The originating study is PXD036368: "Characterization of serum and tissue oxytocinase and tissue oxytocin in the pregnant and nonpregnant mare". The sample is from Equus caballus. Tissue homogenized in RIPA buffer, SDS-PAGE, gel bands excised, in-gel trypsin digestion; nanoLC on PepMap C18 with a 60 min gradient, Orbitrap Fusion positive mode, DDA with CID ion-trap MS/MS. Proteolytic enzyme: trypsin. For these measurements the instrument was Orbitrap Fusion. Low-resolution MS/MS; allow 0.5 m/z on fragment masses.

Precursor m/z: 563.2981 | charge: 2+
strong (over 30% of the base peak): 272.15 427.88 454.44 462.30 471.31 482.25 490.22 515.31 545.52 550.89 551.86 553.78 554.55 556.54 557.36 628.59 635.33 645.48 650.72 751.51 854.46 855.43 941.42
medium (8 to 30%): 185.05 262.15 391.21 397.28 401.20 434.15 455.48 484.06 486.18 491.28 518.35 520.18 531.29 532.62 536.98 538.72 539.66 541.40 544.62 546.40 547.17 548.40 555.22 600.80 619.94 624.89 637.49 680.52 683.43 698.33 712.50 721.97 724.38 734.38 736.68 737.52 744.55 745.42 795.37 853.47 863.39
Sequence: SPSPELSGVPR (very strong)
Formula: C48H80N14O17
Bond coverage: 4 of 10
Species: Equus caballus
Neutral mass: 1124.582 Da
Stretches of unproven order: S1-P2, P4-L6, G8-R11
What each peak is:
ion	m/z
b2	185.05
y2 or b3	272.15
y8++	427.88
y9++	471.31
y5	515.31
parent-H2O++	554.55
b7	698.33
y8	854.46
y8 M+1	855.43
y9	941.42